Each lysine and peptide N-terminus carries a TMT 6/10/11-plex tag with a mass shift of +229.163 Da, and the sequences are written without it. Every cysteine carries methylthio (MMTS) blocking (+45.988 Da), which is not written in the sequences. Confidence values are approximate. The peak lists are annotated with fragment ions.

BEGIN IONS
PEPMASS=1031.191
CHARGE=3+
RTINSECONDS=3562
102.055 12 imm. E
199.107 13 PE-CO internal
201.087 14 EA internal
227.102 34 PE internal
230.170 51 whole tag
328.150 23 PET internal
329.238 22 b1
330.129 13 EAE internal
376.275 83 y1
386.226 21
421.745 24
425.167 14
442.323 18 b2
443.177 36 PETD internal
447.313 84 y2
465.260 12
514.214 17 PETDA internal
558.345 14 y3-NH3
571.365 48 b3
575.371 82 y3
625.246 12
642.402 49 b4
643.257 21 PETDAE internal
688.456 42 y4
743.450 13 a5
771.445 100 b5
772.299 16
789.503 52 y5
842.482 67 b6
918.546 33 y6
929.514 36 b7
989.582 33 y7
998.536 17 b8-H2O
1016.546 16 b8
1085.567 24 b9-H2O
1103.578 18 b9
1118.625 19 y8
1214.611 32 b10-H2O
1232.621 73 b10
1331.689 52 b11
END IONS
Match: VLEAEASSSEVPETDAEEAETLQAK
Est. probability: 99%
Formula: C125[13C]8H217N29[15N]2O52
Explained intensity: 93%
Protein: EH domain binding protein 1-like 1 (Ehbp1l1, E9QP49)
Location: 859-883
Precursor neutral mass: 3090.551 Da

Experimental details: The sample originates from Mus musculus. Experimental condition: strain: C57BL/6J; material: quadriceps muscle; extract: TiO2 phosphopeptide enrichment (acetyl-lysine flow-through); sex: male; mixed groups: young, aged, aged + Corylin, pooled reference. Digestion of the proteins employed trypsin. Which instrument? Orbitrap Fusion Lumos.